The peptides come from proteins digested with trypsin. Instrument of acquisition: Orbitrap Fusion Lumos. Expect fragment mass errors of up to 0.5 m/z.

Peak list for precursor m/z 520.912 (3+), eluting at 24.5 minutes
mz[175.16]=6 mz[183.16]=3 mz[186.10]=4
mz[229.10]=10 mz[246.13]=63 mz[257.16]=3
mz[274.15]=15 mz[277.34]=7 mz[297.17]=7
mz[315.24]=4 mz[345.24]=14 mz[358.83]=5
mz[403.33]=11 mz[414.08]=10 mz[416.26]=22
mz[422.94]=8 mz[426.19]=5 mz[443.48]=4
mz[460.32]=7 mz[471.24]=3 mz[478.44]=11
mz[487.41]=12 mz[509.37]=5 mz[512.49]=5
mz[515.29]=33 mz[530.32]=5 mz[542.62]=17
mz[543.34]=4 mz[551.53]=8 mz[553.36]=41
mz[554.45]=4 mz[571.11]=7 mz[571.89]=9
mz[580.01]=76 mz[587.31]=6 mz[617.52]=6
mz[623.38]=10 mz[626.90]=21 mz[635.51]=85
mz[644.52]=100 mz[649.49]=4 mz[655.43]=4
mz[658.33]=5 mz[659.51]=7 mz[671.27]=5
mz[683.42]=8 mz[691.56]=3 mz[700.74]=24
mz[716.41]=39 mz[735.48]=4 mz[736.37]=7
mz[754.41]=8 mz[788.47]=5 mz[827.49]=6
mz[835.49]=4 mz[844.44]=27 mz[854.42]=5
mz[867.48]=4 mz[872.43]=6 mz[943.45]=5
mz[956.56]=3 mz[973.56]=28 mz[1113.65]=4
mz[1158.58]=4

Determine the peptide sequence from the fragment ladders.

Precursor neutral mass is 1559.714 Da (m/z 520.912, charge state 3+).

Starting from water plus a proton (19.018), the y series reads from the C-terminus:
y1 175.16: +156.14 = R
y3 345.24: +170.08 = a mass that would fit A + V, or G + L/I
y4 416.26: +71.02 = A
y5 553.36: +137.10 = H
y6 716.41: +163.05 = Y
y7 844.44: +128.03 = K/Q
y8 973.56: +129.12 = E
y10 1158.58: +185.02 = a mass that would fit A + N, or G + K/Q
Beyond the last y ion, up to the whole peptide (MH+): 402.14 = an open gap

b series read N-terminus first; origin at a proton (1.007):
b2 274.15: +273.14 = a mass that would fit C(+57.02) + L/I, or S + W
b3 403.33: +129.18 = E
b4 460.32: +56.99 = G

Joining the ladders at b 460.32 and y 973.56: 127.85 = K/Q

These singly charged ions give only part of the sequence: (273.14 Da)EG(K/Q)E(K/Q)YHA(170.08 Da)R.

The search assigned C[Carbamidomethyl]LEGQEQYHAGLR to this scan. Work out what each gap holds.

273.14: C[Carbamidomethyl]L, 273.115 by calculation
170.08: GL, 170.106 by calculation
Total: 1559.715 Da calculated, 1559.714 Da from the precursor.

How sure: 99%
Labelled peaks: y1 at 175.16, a2 at 246.13, b2 at 274.15, y5^2 at 277.34, y3 at 345.24, y6^2 at 358.83, b3 at 403.33, y4 at 416.26, y7^2 at 422.94, b4 at 460.32, y8-H2O^2 at 478.44, y8^2 at 487.41, prec-H2O^3 at 515.29, y9^2 at 551.53, y5 at 553.36, y5 isotope at 554.45, y10^2 at 580.01, y11-H2O^2 at 635.51, y11^2 at 644.52, y12^2 at 700.74, y6 at 716.41, y7 at 844.44, y8 at 973.56, y10 at 1158.58